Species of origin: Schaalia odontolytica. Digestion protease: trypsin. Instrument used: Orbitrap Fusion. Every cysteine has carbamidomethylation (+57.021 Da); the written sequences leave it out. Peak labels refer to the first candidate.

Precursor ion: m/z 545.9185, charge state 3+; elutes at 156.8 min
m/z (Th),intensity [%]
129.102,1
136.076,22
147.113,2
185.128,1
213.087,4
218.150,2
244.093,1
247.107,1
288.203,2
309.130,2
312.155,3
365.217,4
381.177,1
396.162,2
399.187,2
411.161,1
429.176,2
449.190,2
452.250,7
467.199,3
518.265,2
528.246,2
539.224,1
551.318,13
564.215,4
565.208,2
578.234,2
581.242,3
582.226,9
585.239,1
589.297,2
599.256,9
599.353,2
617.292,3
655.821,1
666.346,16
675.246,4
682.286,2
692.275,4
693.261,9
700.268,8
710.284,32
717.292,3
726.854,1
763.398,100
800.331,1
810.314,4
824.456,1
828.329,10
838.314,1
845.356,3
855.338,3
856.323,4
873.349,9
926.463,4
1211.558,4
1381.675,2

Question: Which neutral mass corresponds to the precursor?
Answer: 1634.734 Da, where the mass equals 3 times (m/z − 1.00728).

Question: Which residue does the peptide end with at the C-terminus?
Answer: K = lysine.

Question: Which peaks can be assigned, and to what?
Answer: y1 147.113 | y2 218.150 | y3 365.217 | y4 452.250 | y5 551.318 | y6 666.346 | y7 763.398 | y8 926.463 | b3 309.130 | b4 396.162 | b5 467.199 | b6 582.226 | b7 710.284 | b8 873.349 | y1-H2O 129.102 | b5-H2O 449.190 | b6-H2O 564.215 | b7-H2O 692.275 | b7-NH3 693.261 | b8-H2O 855.338 | b8-NH3 856.323 | a7 682.286 | a8 845.356 | int PD 213.087 | int DQ 244.093 | int PDV 312.155 | int PDVS 399.187 | int HSAD 411.161 | int PDVSFA 617.292 | imm(Y) 136.076

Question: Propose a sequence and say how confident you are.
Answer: GNHSADQYPDVSFAK
Confidence: 0.99
Alternative assignments: nothing close